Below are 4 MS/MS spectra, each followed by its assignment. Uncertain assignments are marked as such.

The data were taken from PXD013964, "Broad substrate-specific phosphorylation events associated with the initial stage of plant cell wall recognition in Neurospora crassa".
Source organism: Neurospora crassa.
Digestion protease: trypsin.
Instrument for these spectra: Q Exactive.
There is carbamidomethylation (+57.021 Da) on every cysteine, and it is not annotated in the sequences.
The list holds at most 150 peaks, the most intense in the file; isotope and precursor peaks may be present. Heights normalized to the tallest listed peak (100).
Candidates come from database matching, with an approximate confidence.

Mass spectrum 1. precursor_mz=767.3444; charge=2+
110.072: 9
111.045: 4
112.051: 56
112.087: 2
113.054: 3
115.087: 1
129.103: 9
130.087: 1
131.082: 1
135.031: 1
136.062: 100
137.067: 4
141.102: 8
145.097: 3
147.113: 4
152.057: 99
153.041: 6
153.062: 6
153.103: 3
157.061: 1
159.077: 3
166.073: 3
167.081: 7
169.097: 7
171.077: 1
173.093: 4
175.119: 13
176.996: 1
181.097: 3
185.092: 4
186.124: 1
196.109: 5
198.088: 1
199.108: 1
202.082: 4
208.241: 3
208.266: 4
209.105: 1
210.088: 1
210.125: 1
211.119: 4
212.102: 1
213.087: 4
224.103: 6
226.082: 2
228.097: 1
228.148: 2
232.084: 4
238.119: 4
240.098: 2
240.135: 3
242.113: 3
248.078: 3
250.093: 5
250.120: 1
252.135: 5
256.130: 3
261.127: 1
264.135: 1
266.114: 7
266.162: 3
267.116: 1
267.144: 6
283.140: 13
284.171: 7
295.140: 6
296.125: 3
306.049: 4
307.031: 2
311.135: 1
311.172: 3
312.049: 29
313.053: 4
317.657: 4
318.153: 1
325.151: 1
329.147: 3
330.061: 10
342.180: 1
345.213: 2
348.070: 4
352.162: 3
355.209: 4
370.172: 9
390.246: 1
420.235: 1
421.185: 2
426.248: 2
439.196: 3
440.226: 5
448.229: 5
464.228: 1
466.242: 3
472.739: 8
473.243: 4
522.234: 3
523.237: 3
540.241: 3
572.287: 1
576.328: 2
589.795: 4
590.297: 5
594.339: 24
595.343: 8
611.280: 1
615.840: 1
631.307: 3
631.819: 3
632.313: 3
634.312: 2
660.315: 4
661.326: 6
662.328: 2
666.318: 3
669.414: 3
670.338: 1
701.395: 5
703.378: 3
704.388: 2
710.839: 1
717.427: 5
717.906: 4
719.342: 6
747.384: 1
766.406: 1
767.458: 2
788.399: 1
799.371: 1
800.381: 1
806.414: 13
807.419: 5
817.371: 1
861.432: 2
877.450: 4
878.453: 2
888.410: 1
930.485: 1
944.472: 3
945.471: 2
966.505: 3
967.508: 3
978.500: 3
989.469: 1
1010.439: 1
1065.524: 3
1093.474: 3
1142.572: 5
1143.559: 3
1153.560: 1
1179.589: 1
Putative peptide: S[+79.9663]VNSSTAPDPAAAHK via the M+1 peak, probability 98%
Explained intensity: 17% | Protein: glucokinase (NCU00575, Q7SF75)
Marked peaks:
  594.339 y6
  283.140 b3-H3PO4
  806.414 y8
  129.103 y1-H2O
  110.072 imm. H
  370.172 b4-H3PO4
  595.343 y6 M+1
  169.097 b2-H3PO4
  284.171 y2
  267.144 y2-NH3
  807.419 y8 M+1
  147.113 y1
  355.209 y3
  877.450 y9
  978.500 y10
  266.162 y2-H2O
  1065.524 y11
  426.248 y4
  878.453 y9 M+1
  130.087 y1-NH3
  788.399 y8-H2O

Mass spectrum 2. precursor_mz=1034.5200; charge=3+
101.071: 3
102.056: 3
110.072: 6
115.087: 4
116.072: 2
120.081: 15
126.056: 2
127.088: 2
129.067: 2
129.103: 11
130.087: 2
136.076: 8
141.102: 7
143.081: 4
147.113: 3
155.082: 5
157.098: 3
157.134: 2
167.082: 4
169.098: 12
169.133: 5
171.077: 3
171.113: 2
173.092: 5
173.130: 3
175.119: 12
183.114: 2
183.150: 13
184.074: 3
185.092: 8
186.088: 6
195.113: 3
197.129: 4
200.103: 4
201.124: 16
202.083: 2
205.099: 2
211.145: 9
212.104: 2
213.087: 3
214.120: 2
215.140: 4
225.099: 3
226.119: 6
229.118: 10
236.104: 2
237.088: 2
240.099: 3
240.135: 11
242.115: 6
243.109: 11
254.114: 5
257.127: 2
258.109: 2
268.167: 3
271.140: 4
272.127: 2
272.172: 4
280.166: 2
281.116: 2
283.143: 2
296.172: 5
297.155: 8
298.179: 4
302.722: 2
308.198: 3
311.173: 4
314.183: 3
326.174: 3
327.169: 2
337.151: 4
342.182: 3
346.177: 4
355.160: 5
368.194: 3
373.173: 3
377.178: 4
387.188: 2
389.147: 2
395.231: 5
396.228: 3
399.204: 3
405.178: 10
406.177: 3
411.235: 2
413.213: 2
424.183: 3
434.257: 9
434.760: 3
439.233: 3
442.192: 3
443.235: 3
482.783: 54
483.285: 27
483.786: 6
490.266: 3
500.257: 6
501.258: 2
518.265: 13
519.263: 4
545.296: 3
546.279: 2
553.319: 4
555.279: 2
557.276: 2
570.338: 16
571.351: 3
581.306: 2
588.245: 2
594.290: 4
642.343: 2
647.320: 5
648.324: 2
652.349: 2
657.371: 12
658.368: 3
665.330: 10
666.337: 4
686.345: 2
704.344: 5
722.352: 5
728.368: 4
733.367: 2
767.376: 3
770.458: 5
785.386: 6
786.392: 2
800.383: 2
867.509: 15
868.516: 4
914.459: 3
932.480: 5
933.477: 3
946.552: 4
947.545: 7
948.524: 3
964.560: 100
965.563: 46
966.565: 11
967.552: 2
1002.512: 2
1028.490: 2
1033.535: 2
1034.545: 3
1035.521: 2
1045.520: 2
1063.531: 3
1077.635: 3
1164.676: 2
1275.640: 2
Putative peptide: TAS[+79.9663]YLFGPLM[+15.9949]GTLDPSSTSIPPLSPGLQR via the M+2 peak, probability 50%; alternatively T[+79.9663]ASYLFGPLM[+15.9949]GTLDPSSTSIPPLSPGLQR via the M+2 peak, probability 10%; alternatively TASYLFGPLM[+15.9949]GTLDPSS[+79.9663]TSIPPLSPGLQR via the M+2 peak, probability 10%; alternatively TASYLFGPLM[+15.9949]GTLDPS[+79.9663]STSIPPLSPGLQR via the M+2 peak, probability 5%
Too few site-determining ions to place the modification firmly.
Marked peaks (top candidate):
  964.560 y9
  482.783 y9++
  965.563 y9 M+1
  483.285 y9++ M+1
  570.338 y5
  201.124 int. SI
  867.509 y8
  120.081 imm. F
  183.150 int. PL-CO
  518.265 b5-H3PO4
  657.371 y6
  175.119 y1
  966.565 y9 M+2
  229.118 int. LD
  665.330 b6-H3PO4
  405.178 b4-H3PO4
  211.145 int. PL
  434.257 y8++
  136.076 imm. Y
  185.092 int. PS
  947.545 y9-NH3
  483.786 y9++ M+2
  242.115 b3-H3PO4
  254.114 int. PSS-H2O
  395.231 int. SIPP
  932.480 b9-H3PO4
  722.352 b7-H3PO4
  770.458 y7
  155.082 b2-H2O
  173.092 b2
  868.516 y8 M+1
  946.552 y9-H2O
  197.129 int. TL-H2O
  666.337 b6-H3PO4 M+1
  167.082 int. PS-H2O
  298.179 int. SIP
  215.140 int. TL
  268.167 int. GPL
  213.087 int. DP
  101.071 imm. Q
  933.477 b9-H3PO4 M+1
  157.098 int. PS-CO
  396.228 int. PGLQ
  195.113 int. PP
  1077.635 y10
  326.174 int. LDP
  173.130 int. SI-CO
  308.198 int. IPP
  434.760 y8++ M+1
  373.173 int. PSST
  1164.676 y11
  171.113 int. GL
  205.099 int. FG
  183.114 int. SI-H2O
  387.188 int. GTLD
  272.127 int. PSS
  280.166 int. SIP-H2O

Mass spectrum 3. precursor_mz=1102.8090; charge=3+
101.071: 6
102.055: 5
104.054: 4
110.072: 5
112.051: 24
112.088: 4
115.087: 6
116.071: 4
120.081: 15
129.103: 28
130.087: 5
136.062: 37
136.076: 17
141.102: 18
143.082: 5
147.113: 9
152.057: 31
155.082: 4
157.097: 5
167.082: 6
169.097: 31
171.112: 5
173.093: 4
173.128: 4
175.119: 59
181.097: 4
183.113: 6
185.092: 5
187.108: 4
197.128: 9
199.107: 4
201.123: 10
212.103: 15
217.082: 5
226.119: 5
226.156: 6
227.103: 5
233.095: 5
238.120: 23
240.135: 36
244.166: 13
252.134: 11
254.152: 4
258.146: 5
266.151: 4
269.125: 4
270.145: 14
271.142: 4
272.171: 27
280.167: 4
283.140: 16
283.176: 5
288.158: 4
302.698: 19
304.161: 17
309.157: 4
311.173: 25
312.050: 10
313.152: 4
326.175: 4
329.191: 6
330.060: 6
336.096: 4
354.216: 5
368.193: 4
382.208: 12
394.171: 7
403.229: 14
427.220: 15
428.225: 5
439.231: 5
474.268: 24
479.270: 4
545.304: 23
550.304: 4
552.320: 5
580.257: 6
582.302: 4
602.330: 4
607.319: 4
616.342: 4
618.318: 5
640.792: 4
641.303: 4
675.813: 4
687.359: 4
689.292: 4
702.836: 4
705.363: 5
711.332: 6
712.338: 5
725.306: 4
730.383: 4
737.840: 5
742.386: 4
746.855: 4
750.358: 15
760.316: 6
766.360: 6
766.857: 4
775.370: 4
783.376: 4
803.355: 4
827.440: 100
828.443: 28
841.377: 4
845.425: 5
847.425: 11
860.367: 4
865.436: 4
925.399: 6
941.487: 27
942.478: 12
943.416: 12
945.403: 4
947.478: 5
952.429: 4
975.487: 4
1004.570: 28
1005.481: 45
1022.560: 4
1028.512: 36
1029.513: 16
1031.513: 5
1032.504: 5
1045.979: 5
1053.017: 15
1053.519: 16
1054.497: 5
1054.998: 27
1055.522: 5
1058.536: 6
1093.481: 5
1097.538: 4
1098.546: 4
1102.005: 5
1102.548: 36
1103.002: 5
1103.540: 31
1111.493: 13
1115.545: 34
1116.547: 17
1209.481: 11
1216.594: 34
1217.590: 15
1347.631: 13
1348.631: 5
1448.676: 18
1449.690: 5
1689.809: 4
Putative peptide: S[+79.9663]APPTRTS[+79.9663]T[+79.9663]PAPAAAAGLTMTSSNPNAAAVER, probability 45%; alternatively S[+79.9663]APPTRT[+79.9663]ST[+79.9663]PAPAAAAGLTMTSSNPNAAAVER, probability 25%; alternatively S[+79.9663]APPT[+79.9663]RTST[+79.9663]PAPAAAAGLTMTSSNPNAAAVER, probability 20%
Too few site-determining ions to place the modification firmly.
Protein: 3-hydroxy-3-methylglutaryl coenzyme A reductase (NCU00712, Q7SET4)
Marked peaks (top candidate):
  827.440 y8
  175.119 y1
  240.135 int. APA
  1028.512 y10
  1216.594 y12
  1115.545 y11
  828.443 y8 M+1
  941.487 y9
  311.173 int. APAA
  474.268 y4
  545.304 y5
  238.120 b3-H3PO4
  1448.676 y14
  1116.547 y11 M+1
  304.161 y2
  283.140 int. PNA
  1029.513 y10 M+1
  1217.590 y12 M+1
  403.229 y3
  1347.631 y13
  382.208 int. PAAAA
  1209.481 b11-H3PO4
  760.316 b15-H3PO4++
  102.055 imm. E
  439.231 int. PAAAAG
  1449.690 y14 M+1
  1348.631 y13 M+1
  845.425 y17++
  1098.546 y11-H2O M+1
  112.088 imm. R-NH3
  1689.809 y17
  336.096 b3
  860.367 b8-H3PO4
  1097.538 y11-H2O
  104.054 imm. M
  689.292 b13-H3PO4++
  271.142 int. AAAG
  616.342 y6
  730.383 y7
  266.151 int. APP

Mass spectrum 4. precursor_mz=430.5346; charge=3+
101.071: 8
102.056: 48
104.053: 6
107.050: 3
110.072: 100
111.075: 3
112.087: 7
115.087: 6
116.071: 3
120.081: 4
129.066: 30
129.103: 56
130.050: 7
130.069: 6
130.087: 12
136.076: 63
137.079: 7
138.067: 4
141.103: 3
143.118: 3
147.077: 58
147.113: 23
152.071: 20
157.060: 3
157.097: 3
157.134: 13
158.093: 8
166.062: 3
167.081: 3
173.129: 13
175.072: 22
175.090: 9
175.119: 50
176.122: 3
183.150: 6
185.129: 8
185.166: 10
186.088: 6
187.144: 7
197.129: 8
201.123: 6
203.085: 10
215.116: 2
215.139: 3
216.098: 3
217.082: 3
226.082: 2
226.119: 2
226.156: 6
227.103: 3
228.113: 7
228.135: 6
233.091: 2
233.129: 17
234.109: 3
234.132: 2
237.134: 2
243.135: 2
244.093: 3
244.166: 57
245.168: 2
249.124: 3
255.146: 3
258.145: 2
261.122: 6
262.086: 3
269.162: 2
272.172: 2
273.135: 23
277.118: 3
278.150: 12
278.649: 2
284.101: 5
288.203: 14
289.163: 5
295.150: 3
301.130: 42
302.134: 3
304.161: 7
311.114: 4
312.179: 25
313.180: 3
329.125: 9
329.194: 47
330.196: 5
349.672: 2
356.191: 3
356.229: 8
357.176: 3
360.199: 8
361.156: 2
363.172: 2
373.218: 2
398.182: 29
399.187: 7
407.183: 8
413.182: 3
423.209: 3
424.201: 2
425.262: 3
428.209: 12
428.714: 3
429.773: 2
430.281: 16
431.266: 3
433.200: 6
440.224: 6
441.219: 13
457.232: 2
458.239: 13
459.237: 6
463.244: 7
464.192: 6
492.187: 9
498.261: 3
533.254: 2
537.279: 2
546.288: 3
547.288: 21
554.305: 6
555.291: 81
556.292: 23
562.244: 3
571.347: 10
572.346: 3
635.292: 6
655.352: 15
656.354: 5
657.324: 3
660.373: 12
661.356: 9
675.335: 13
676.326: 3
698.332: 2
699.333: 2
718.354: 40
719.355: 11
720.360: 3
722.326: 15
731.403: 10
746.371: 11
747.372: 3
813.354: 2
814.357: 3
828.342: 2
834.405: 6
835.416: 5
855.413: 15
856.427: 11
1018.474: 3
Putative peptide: SSPYHYPEGPR, probability 99%
Explained intensity: 44% | Protein: Cytochrome c oxidase subunit 8, mitochondrial (cox-15, Q1K528)
Marked peaks:
  110.072 imm. H
  555.291 y5
  136.076 imm. Y
  147.077 a2
  175.119 y1
  102.056 imm. E
  329.194 y3
  718.354 y6
  398.182 int. PYH
  556.292 y5 M+1
  175.072 b2
  855.413 y7
  458.239 y4
  428.209 y7++
  278.150 y5++
  719.355 y6 M+1
  158.093 y1-NH3
  112.087 imm. R-NH3
  137.079 imm. Y M+1
  399.187 int. PYH M+1
  464.192 int. YHY
  440.224 y4-H2O
  330.196 y3 M+1
  111.075 imm. H M+1
  428.714 y7++ M+1
  1018.474 y8
  176.122 y1 M+1
  255.146 y2-NH3
  720.360 y6 M+2
  157.060 b2-H2O
  814.357 b7-H2O
  272.172 y2
  278.649 y5++ M+1
  537.279 y5-H2O